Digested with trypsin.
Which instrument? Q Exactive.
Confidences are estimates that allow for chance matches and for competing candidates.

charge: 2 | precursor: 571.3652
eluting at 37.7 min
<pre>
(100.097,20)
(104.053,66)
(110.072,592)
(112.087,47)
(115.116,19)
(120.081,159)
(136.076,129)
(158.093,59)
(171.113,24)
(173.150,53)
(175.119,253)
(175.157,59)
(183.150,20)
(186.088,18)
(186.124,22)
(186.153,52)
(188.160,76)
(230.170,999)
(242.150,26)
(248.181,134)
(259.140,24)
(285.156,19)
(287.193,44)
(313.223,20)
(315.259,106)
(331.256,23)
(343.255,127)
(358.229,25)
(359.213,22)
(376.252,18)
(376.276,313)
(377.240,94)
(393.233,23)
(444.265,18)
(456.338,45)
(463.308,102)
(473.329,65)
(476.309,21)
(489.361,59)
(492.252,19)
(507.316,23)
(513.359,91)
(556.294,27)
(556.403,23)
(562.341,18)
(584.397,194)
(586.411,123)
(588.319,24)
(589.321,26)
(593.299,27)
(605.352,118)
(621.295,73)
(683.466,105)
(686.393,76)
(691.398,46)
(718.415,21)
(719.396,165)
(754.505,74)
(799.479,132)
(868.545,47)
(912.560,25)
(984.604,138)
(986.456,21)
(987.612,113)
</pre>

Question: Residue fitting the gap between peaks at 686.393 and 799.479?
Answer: The interval measures 113.086 and matches leucine or isoleucine (L/I), residue mass 113.084.

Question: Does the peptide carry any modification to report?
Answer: Yes. Mods: a TMT 6/10/11-plex tag on the N-terminus.

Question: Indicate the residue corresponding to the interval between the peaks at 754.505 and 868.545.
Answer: Gap 114.040: asparagine (N), residue mass 114.043.

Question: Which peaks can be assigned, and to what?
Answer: 175.119 is y1, 686.393 is y7, 799.479 is y8, 343.255 is b1, 456.338 is b2, 513.359 is b3, 584.397 is b4, 683.466 is b5, 754.505 is b6, 868.545 is b7, 158.093 is y1-NH3, 315.259 is a1, 556.403 is a4, 242.150 is internal LGA, 285.156 is internal VAN, 112.087 is imm. R-NH3, 230.170 is intact tag

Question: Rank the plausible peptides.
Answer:
1. [TMT6plex]-ILGAVANVR 99%